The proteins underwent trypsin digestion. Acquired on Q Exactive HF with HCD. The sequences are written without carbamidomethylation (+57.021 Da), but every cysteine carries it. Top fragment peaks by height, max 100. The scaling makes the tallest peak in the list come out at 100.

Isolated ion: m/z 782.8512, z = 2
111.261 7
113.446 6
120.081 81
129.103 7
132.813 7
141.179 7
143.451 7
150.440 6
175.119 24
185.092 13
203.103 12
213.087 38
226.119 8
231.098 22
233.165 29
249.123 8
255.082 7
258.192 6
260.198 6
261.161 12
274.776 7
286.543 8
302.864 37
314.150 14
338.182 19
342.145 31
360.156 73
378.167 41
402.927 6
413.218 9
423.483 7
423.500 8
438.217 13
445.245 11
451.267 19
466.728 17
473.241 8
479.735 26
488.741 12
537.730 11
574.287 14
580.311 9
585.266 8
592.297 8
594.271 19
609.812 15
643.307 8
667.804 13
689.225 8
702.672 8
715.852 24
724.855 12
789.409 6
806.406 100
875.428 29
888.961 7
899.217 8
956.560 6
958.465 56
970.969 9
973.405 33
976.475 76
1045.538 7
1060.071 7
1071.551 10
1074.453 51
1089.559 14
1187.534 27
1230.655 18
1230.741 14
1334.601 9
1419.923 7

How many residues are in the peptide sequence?
12 amino acid residues.

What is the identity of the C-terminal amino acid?
R, arginine.

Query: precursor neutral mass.
1563.688 Da, found by subtracting 1.00728 from the m/z and multiplying the difference by 2.

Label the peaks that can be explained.
120.081 imm F, 175.119 y1, 203.103 a2, 213.087 b2-H2O, 231.098 b2, 233.165 int(FL-CO), 249.123 int(TF), 261.161 int(FL), 338.182 y2, 360.156 b3-H2O, 378.167 b3, 438.217 y7-H3PO4²⁺, 451.267 y3, 473.241 b4-H2O, 488.741 y8-H3PO4²⁺, 537.730 y8²⁺, 574.287 b5-H2O, 580.311 y4, 585.266 y9-H2O²⁺, 592.297 b5, 594.271 y9²⁺, 667.804 y10²⁺, 806.406 y6, 875.428 y7-H3PO4, 973.405 y7, 976.475 y8-H3PO4, 1074.453 y8, 1089.559 y9-H3PO4, 1187.534 y9, 1334.601 y10

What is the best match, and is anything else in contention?
1. ETFLTS[+79.9663]PEELYR [99%]